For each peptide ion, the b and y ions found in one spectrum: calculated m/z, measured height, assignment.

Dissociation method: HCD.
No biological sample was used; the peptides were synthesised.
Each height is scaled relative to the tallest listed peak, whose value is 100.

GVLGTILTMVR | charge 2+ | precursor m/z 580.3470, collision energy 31
157.097	20	b_2+
175.119	8	y_1+
270.181	11	b_3+
274.187	5	y_2+
327.203	5	b_4+
405.228	10	y_3+
428.250	5	b_5+
502.302	2	y_9++
506.276	42	y_4+
541.334	3	b_6+
619.360	87	y_5+
732.444	44	y_6+
833.491	27	y_7+
890.513	100	y_8+
985.575	11	b_10+
1003.597	33	y_9+

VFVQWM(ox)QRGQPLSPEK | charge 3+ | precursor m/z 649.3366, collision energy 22
147.113	2	y_1+
247.144	49	b_2+
335.692	2	y_6++
346.213	11	b_3+
373.208	4	y_3+
460.240	3	y_4+
474.271	4	b_4+
506.283	3	y_9++
546.276	2	b_8++
570.312	6	y_10++
638.816	8	b_10++
643.830	17	y_11++
660.350	2	b_5+
670.377	12	y_6+
736.869	49	y_12++
787.401	1	b_13++
800.899	62	y_13++
807.386	1	b_6+
850.433	100	y_14++
855.457	2	y_8+
923.967	17	y_15++

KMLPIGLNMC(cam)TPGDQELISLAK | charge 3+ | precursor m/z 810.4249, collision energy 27
147.113	12	y_1+
218.150	4	y_2+
373.227	23	b_3+
418.266	19	y_4+
531.350	8	y_5+
583.364	12	b_5+
585.822	96	y_11++
630.319	8	b_11++
636.346	8	y_12++
640.385	4	b_6+
644.434	8	y_6+
753.469	8	b_7+
773.477	8	y_7+
867.512	15	b_8+
901.535	8	y_8+
998.553	12	b_9+
1016.562	12	y_9+
1029.024	8	y_19++
1073.584	12	y_10+
1158.583	12	b_10+
1170.636	100	y_11+
1259.631	31	b_11+
1271.684	15	y_12+
1431.715	4	y_13+

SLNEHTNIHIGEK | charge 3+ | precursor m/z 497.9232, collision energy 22
147.113	3	y_1+
201.123	13	b_2+
292.164	4	y_5++
333.177	2	y_3+
444.209	1	b_4+
446.261	3	y_4+
456.251	3	y_8++
523.754	6	b_9++
524.780	11	y_9++
580.296	6	b_10++
583.320	5	y_5+
589.302	8	y_10++
608.807	1	b_11++
646.323	100	y_11++
673.328	12	b_12++
702.865	6	y_12++
796.358	1	b_7+
909.442	1	b_8+